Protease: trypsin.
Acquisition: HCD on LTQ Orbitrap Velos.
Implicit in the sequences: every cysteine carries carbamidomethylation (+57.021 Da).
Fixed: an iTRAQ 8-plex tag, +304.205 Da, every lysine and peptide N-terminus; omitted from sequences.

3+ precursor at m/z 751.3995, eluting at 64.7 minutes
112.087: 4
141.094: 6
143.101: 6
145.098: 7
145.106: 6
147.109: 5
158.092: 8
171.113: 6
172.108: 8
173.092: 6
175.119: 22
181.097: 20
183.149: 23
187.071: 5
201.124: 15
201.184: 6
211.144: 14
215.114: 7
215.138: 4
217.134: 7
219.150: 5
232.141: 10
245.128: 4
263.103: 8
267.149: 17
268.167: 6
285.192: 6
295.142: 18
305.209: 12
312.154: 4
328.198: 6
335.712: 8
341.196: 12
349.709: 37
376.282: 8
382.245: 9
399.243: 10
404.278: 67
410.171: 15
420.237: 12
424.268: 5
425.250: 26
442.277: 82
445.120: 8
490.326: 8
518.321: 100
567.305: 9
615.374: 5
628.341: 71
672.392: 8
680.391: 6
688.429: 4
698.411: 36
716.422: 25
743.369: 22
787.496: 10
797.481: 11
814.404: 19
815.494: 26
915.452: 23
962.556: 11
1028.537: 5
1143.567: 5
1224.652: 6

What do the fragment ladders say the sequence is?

The precursor ion at m/z 751.3995 carries charge 3+, so its neutral mass is 2251.177 Da.

y ladder (C-terminus first), start = water + proton (19.018):
y1 175.119: +156.101 = R
y2 232.141: +57.022 = G
y4 442.277: +210.136 = a mass that would fit L/I + P
y ion 628.341: +186.064 = a mass that would fit W, or A + D, or E + G
y ion 743.369: +115.028 = D
y ion 814.404: +71.035 = A
y ion 915.452: +101.048 = T
y ion 1028.537: +113.085 = L/I
y ion 1143.567: +115.030 = D
Last y ion to MH+: 1108.62 = residues not identified by this step

Start at 1.007 (a proton) and follow the b series from the N-terminus:
b1 404.278: +403.271 = V with the terminal +304.21
b2 518.321: +114.043 = N
b3 615.374: +97.053 = P
b4 716.422: +101.048 = T
b5 815.494: +99.072 = V
b6 962.556: +147.062 = F
b8 1224.652: +262.096 = a mass that would fit D + F, or M + M

Given the precursor mass, the b ion at 962.556 and the y ion at 1143.567 break bonds that are 147.07 apart: F

Result: VNPTVFFDLTAD[186.064][210.136]GR, incomplete where a mass is shown. Each L may be isoleucine.

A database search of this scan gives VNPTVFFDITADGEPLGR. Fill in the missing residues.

186.064 = GE (calculated 186.064)
210.136 = PL (calculated 210.137)
The peptide's calculated mass is 2251.179 Da.

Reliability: 0.99
Fragment annotation: 175.119 -> y1, 232.141 -> y2, 442.277 -> y4, 628.341 -> y6, 743.369 -> y7, 814.404 -> y8, 915.452 -> y9, 1028.537 -> y10, 1143.567 -> y11, 404.278 -> b1, 518.321 -> b2, 615.374 -> b3, 716.422 -> b4, 815.494 -> b5, 962.556 -> b6, 1224.652 -> b8, 158.092 -> y1-NH3, 215.114 -> y2-NH3, 328.198 -> y3-NH3, 424.268 -> y4-H2O, 425.250 -> y4-NH3, 698.411 -> b4-H2O, 797.481 -> b5-H2O, 376.282 -> a1, 490.326 -> a2, 688.429 -> a4, 787.496 -> a5, 145.098 -> internal TA-CO, 171.113 -> internal LG, 173.092 -> internal TA, 183.149 -> internal PL-CO, 187.071 -> internal AD, 201.124 -> internal TV, 211.144 -> internal PL, 215.138 -> internal IT, 263.103 -> internal FD, 267.149 -> internal FF-CO, 268.167 -> internal PLG, 295.142 -> internal FF, 410.171 -> internal FFD, 112.087 -> immonium R-NH3, 305.209 -> intact tag